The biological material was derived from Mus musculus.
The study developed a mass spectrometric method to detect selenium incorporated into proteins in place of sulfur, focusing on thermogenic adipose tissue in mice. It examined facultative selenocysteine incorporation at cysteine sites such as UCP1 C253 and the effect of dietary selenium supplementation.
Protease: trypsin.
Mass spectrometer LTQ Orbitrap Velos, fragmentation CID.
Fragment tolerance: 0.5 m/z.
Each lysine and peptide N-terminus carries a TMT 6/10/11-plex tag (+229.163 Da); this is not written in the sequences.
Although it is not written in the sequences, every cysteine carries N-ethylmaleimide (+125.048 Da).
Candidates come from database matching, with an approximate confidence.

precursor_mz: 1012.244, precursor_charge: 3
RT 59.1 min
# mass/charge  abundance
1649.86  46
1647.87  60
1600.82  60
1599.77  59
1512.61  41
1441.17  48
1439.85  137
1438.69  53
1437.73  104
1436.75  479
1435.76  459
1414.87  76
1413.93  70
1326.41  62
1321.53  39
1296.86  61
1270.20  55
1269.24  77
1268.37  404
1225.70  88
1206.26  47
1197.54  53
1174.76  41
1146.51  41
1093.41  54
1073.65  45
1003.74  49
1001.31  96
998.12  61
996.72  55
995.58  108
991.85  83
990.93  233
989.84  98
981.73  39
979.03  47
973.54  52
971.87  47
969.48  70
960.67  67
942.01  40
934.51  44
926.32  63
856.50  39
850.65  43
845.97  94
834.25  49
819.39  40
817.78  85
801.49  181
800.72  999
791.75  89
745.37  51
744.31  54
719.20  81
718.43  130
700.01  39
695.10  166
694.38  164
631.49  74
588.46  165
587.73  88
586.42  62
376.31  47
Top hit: LQDTYKLDPDTISRGELPGTK (90%)
Modified residues: only the fixed ones | Monoisotopic mass: 3033.6955 Da | Intensity explained: 44% | Bonds covered: 9 of 20 | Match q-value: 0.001 | Protein: Prolyl 4-hydroxylase subunit alpha-2 (P4ha2, Q60716) | Residues: 141-161 | Protein's organism: Mus musculus | Measured neutral mass: 3033.710 Da | Residues the ladder does not order: L1-D3, K6-D8, P9-D10, T11-I12, S13-E16, P18-T20
Fragment ions: y13^2+ 800.72 | b8 isotope 1436.75 | b8 1435.76 | y11^2+ 694.38 | b8^2+ 718.43 | y13-H2O^2+ or y13-NH3^2+ 791.75 | y9^2+ 587.73 | y4 631.49 | b3 586.42 | y13 isotope 1600.82 | b10 1647.87 | y13 1599.77 | y5 744.31 | y16^2+ 1093.41 | y1 376.31 | y17^2+ 1174.76 | y6-NH3 856.50